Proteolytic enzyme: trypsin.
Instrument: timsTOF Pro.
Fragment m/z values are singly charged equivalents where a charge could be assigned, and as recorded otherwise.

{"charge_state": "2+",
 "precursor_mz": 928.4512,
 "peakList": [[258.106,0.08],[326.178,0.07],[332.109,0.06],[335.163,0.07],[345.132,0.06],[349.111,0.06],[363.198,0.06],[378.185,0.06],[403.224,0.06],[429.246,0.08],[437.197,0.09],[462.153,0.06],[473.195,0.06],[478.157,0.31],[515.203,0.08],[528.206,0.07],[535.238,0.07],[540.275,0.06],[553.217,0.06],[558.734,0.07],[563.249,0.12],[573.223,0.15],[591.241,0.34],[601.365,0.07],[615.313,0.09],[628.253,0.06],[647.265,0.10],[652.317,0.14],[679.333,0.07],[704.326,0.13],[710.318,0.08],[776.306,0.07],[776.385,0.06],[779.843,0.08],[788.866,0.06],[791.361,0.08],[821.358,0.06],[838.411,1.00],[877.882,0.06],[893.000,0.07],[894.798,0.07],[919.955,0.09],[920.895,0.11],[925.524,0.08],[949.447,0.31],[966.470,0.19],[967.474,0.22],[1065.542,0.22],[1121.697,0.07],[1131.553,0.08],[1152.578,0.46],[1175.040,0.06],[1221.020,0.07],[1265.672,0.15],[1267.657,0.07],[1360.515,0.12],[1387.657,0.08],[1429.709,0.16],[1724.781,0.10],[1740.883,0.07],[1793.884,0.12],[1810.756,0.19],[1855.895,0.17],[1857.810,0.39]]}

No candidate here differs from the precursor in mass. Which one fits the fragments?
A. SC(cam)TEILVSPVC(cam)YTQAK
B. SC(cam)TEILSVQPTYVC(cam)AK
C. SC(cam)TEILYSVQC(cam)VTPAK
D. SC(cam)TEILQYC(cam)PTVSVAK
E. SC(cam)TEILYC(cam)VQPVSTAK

Candidate B. The b and y ion matches total 7 for A, 11 for B, 6 for C, 6 for D and 6 for E.

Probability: 99%
Peak assignments:
y7: 838.41
y10: 1152.58
b5: 591.24
b4: 478.16
y8-NH3: 949.45
y8 iso1: 967.47
y9: 1065.54
y8: 966.47
p: 1855.90
y11: 1265.67
b5-H2O: 573.22
b6: 704.33
a5: 563.25
p-NH3++: 919.96
b7: 791.36
y3: 378.19
b3: 349.11